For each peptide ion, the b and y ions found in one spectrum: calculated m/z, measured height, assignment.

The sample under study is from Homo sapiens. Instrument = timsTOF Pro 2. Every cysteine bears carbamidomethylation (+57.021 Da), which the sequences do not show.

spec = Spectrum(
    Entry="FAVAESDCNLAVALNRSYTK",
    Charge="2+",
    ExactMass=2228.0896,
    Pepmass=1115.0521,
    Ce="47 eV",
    peaks={
    248.160: (6, "y2+"),
    518.261: (81, "b5+"),
    768.400: (100, "y6+"),
    952.521: (51, "y8+"),
    1051.589: (57, "y9+"),
    1107.478: (58, "b10+"),
    1122.627: (55, "y10+"),
    1277.583: (40, "b12+")
}
)

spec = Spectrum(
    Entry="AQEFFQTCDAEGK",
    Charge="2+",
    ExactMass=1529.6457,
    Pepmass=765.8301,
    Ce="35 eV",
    peaks={
    329.146: (70, "b3+"),
    476.214: (75, "b4+"),
    623.282: (100, "b5+"),
    679.272: (66, "y6+"),
    780.319: (73, "y7+"),
    852.389: (58, "b7+"),
    908.378: (77, "y8+"),
    1055.446: (48, "y9+"),
    1127.446: (58, "b9+"),
    1202.515: (35, "y10+"),
    1327.526: (65, "b11+"),
    1331.557: (8, "y11+")
}
)

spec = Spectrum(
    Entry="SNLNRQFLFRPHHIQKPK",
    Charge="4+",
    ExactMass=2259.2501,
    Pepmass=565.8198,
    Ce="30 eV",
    peaks={
    244.166: (76, "y2+"),
    372.261: (45, "y3+"),
    375.735: (57, "y6++"),
    429.209: (29, "b4+"),
    487.264: (28, "b8++"),
    500.319: (27, "y4+"),
    570.841: (33, "y9++"),
    613.403: (27, "y5+"),
    644.375: (35, "y10++"),
    687.375: (48, "b11++"),
    700.917: (50, "y11++"),
    713.369: (21, "b6+"),
    755.905: (100, "b12++"),
    774.452: (27, "y12++"),
    824.434: (44, "b13++"),
    880.976: (19, "b14++"),
    945.006: (16, "b15++"),
    973.521: (22, "b8+"),
    1009.053: (50, "b16++")
}
)

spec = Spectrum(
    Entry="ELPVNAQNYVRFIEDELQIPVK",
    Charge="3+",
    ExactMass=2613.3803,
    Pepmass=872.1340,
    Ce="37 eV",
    peaks={
    243.134: (37, "b2+"),
    340.187: (42, "b3+"),
    343.234: (53, "y3+"),
    439.255: (36, "b4+"),
    456.318: (38, "y4+"),
    553.298: (15, "b5+"),
    584.377: (27, "y5+"),
    592.332: (42, "y10++"),
    624.335: (10, "b6+"),
    697.461: (31, "y6+"),
    716.373: (20, "b12++"),
    743.917: (32, "y12++"),
    752.394: (31, "b7+"),
    772.915: (31, "b13++"),
    793.451: (22, "y13++"),
    826.503: (24, "y7+"),
    837.436: (26, "b14++"),
    866.437: (47, "b8+"),
    874.983: (29, "y14++"),
    894.949: (31, "b15++"),
    932.004: (42, "y15++"),
    941.530: (24, "y8+"),
    959.471: (40, "b16++"),
    996.033: (45, "y16++"),
    1016.013: (30, "b17++"),
    1029.500: (14, "b9+"),
    1031.552: (46, "y17++"),
    1070.573: (19, "y9+"),
    1080.042: (50, "b18++"),
    1088.573: (67, "y18++"),
    1128.568: (32, "b10+"),
    1136.584: (39, "b19++"),
    1138.108: (27, "y19++"),
    1183.657: (14, "y10+"),
    1186.634: (100, "y20++"),
    1234.645: (16, "b21++"),
    1243.176: (28, "y21++"),
    1330.725: (26, "y11+"),
    1431.738: (20, "b12+"),
    1544.822: (15, "b13+")
}
)

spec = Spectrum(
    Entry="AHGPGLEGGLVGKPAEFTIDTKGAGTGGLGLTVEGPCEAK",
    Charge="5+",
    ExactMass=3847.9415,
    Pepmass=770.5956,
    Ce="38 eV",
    peaks={
    266.125: (27, "b3+"),
    331.152: (32, "y6++"),
    420.199: (38, "b5+"),
    445.230: (53, "b10++"),
    507.223: (41, "y4+"),
    533.283: (31, "b6+"),
    552.274: (39, "y10++"),
    587.322: (54, "b13++"),
    604.276: (58, "y5+"),
    661.297: (69, "y6+"),
    662.326: (41, "b7+"),
    773.383: (38, "y16++"),
    776.369: (34, "b9+"),
    790.340: (100, "y7+"),
    809.423: (31, "b17++"),
    859.947: (37, "b18++"),
    889.408: (45, "y8+"),
    889.453: (14, "b10+"),
    916.489: (50, "b19++"),
    974.002: (5, "b20++"),
    988.521: (16, "b11+"),
    990.456: (38, "y9+"),
    1024.526: (23, "b21++"),
    1045.542: (20, "b12+"),
    1088.573: (23, "b22++"),
    1103.540: (9, "y10+"),
    1152.603: (22, "b24++"),
    1160.562: (15, "y11+"),
    1173.637: (16, "b13+"),
    1270.690: (23, "b14+"),
    1288.659: (27, "b28++"),
    1373.712: (32, "b30++")
}
)

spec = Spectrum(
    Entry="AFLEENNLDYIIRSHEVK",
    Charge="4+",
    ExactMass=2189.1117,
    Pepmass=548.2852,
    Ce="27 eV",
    peaks={
    219.113: (11, "b2+"),
    246.181: (25, "y2+"),
    332.197: (18, "b3+"),
    375.224: (21, "y3+"),
    434.754: (19, "y7++"),
    461.239: (19, "b4+"),
    491.296: (30, "y8++"),
    512.283: (17, "y4+"),
    572.827: (38, "y9++"),
    590.282: (18, "b5+"),
    599.315: (20, "y5+"),
    630.341: (100, "y10++"),
    686.883: (47, "y11++"),
    704.325: (18, "b6+"),
    743.904: (23, "y12++"),
    755.416: (21, "y6+"),
    800.926: (31, "y13++"),
    818.368: (15, "b7+"),
    865.447: (20, "y14++"),
    868.500: (21, "y7+"),
    929.968: (18, "y15++"),
    981.584: (13, "y8+"),
    986.510: (16, "y16++")
}
)